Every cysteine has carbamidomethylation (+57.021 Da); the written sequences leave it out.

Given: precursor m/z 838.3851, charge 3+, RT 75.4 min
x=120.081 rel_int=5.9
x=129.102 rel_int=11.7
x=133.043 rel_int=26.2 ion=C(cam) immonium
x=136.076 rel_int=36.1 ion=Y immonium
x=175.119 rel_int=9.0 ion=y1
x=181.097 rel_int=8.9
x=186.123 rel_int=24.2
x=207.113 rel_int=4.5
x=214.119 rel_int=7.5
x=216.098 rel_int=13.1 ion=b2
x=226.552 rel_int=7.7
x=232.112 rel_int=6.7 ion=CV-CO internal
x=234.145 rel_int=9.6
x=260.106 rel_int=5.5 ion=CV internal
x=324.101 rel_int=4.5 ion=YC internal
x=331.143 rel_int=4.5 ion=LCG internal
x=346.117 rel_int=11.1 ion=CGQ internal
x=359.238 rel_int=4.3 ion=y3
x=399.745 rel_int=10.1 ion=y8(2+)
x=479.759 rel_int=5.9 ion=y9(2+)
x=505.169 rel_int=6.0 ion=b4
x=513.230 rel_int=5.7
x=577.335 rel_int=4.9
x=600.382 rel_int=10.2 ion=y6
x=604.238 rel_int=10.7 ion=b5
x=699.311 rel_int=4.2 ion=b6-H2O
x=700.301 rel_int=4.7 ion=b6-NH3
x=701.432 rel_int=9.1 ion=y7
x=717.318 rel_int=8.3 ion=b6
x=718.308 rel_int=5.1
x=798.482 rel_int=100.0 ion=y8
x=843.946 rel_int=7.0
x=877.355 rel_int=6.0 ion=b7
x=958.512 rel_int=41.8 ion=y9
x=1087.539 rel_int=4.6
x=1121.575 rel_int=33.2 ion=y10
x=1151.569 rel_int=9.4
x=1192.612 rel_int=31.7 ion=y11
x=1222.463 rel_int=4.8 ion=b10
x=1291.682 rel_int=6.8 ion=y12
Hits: {"NTECVLCGQCVAYCPTGALAIR": "almost certain, 99%"}
PTMs: only the fixed ones; Theoretical neutral mass: 2512.1331 Da; Error: +0.1 ppm; Share of listed intensity explained: 78%; Backbone bonds with an ion: 14 of 21; From protein: Hydrogenase, Fe-only (Ferpe_0862, H9UBT3); Location: 184-205; Neutral mass: 2512.133 Da; Order taken from the database: N1-T2, E3-C4, G8-C10, G17-L19, A20-I21

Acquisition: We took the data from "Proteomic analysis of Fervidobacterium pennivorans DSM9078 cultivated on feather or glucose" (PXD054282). The sample was taken from Fervidobacterium pennivorans DSM 9078. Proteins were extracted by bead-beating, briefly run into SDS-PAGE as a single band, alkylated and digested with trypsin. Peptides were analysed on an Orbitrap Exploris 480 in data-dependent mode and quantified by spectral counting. Proteins were cut into peptides with trypsin. Acquisition instrument: Orbitrap Exploris 480.